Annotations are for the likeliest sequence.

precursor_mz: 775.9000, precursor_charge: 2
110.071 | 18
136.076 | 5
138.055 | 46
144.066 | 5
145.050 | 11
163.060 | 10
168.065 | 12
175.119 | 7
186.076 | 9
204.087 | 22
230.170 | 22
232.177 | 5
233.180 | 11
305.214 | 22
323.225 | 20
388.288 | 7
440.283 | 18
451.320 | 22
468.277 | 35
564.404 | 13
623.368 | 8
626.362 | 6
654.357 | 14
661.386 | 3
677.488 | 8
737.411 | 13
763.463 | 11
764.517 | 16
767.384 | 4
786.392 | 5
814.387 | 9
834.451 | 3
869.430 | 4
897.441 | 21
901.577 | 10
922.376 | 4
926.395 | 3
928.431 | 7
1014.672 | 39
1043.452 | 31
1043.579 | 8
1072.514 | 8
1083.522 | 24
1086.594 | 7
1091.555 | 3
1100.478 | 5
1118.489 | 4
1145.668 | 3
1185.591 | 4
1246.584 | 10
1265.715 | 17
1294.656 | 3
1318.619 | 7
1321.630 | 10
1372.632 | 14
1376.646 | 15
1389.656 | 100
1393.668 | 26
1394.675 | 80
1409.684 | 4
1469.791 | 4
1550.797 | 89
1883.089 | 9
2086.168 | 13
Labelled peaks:
451.320	y1 +K[TMTpro]
623.368	y3 +DG
737.411	y4 +N
897.441	y5 +C[Carbamidomethyl]
1083.522	y6 +W
468.277	b1 +[TMTpro]-Y
654.357	b2 +W
814.387	b3 +C[Carbamidomethyl]
928.431	b4 +N
1043.452	b5 +D
1100.478	b6 +G
440.283	a1
626.362	a2
786.392	a3
767.384	precursor-NH3(2+)
1550.797	precursor
136.076	Y immonium
305.214	intact tag
Peptide: [TMTpro]-YWC[Carbamidomethyl]NDGK[TMTpro]
ID confidence: 99%
Not ruled out: nothing close
Elemental formula: C57[13C]14H105N13[15N]4O19S; Calculated mass: 1549.7844 Da; Precursor error: +0.6 ppm; Intensity explained: 33%; Backbone bonds with an ion: 6 of 6; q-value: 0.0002; Precursor neutral mass: 1549.785 Da

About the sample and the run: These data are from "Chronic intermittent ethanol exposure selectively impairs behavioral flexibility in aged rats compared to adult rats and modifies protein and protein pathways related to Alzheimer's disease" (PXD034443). The sample originates from Rattus norvegicus. Conditions of this sample: material: hippocampus; time: young adult (8 weeks old at start); tmt mix: ethanol gavage and water gavage rats; fraction: 8. Proteins were cut into peptides with trypsin. Recorded on Q Exactive HF.